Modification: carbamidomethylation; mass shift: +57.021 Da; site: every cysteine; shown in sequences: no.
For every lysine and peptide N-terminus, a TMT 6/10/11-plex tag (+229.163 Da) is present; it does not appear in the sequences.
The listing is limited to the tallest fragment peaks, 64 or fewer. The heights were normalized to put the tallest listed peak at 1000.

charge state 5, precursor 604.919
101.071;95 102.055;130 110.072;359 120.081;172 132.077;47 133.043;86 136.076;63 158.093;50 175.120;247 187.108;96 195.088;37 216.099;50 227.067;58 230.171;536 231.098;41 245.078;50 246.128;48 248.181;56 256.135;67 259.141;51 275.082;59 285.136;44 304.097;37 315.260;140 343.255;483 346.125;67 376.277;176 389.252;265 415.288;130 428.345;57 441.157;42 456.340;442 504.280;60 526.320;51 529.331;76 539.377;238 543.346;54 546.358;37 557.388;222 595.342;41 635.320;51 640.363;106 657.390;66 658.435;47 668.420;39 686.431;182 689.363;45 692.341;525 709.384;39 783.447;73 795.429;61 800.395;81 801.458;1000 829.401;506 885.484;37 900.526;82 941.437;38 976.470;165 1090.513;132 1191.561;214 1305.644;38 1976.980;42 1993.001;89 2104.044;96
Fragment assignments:
imm Q	101.071
imm E	102.055
imm H	110.072
imm F	120.081
imm C(cam)	133.043
y1-NH3	158.093
y1	175.120
internal HG	195.088
internal TN	216.099
internal ED-H2O	227.067
intact tag	230.171
internal TE	231.098
internal ED	245.078
y2-NH3	259.141
internal NC	275.082
internal FH	285.136
internal GMD	304.097
a1	315.260
b1	343.255
internal TED	346.125
y3	389.252
internal GK	415.288
a2	428.345
internal HGMD	441.157
b2	456.340
y4	504.280
internal GKN	529.331
b3-H2O	539.377
internal QGK	543.346
b3	557.388
y5	635.320
internal QGKN	657.390
a4	658.435
b4-H2O	668.420
b4	686.431
internal GKNC	689.363
y6	692.341
b5-H2O	783.447
b5	801.458
y7	829.401
b6	900.526
y8	976.470
y9	1090.513
y10	1191.561
y15	1993.001
y16-NH3	2104.044
Best candidate: LITEDVQGKNCLTNFHGMDLTR (0.99)
Modifications: only the fixed ones | Chemical formula: C124[13C]8H216N34[15N]2O40S2 | Cleavages seen: 16 of 21 | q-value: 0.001 | Protein match: Small ribosomal subunit protein eS1 (RPS3A, P61247) | Location: 86-107 | Observed mass: 3019.559 Da

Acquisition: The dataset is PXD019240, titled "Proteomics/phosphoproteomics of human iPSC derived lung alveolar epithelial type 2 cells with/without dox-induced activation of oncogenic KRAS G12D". Biological source: Homo sapiens. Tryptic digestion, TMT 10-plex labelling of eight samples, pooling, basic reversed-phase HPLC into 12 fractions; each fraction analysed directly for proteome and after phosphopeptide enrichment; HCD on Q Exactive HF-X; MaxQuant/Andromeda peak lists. Conditions of this sample: strain: iPSC line with NKX2-1 GFP and SFTPC tdTomato reporters; material: iPSC-derived alveolar epithelial type 2 cells; genotype: doxycycline-inducible KRAS G12D in AAVS1; extract: whole proteome; tmt mix: doxycycline vs vehicle. The protein sample was treated with trypsin for digestion. Instrument: Q Exactive HF-X. Fragment m/z values are singly charged equivalents where a charge could be assigned, and as recorded otherwise.